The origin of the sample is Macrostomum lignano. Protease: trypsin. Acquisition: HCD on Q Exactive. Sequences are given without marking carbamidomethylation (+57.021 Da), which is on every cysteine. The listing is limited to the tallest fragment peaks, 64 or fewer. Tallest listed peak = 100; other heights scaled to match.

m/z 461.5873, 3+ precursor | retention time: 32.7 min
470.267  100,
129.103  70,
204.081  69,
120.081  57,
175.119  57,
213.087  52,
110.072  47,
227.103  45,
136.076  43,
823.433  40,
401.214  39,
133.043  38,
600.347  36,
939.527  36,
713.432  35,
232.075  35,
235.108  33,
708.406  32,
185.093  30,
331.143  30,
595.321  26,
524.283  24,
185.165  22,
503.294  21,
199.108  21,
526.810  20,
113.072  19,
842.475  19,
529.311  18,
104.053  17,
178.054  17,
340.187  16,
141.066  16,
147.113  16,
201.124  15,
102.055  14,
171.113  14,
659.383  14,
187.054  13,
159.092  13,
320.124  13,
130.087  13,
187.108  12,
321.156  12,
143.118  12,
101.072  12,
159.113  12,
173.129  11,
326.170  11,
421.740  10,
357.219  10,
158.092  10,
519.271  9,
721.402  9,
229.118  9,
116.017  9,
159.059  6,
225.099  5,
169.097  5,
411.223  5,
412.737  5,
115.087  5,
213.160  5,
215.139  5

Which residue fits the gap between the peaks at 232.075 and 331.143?
The gap equals 99.068 and corresponds to valine (V), which has a residue mass of 99.068.

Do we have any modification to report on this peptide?
No modifications to list.

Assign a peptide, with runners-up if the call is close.
CAVLPEIAKPER (99%)

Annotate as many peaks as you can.
470.267 (y8^2), 204.081 (a2), 175.119 (y1), 401.214 (y3), 133.043 (a1), 600.347 (y5), 939.527 (y8), 713.432 (y6), 232.075 (b2), 331.143 (b3), 526.810 (y9^2), 842.475 (y7), 529.311 (y4), 340.187 (int(LPE)), 102.055 (Imm-E), 421.740 (y7^2), 357.219 (y6^2), 158.092 (y1-NH3), 411.223 (int(PEIA)), 412.737 (y7-H2O^2)

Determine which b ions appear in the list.
b2 and b3.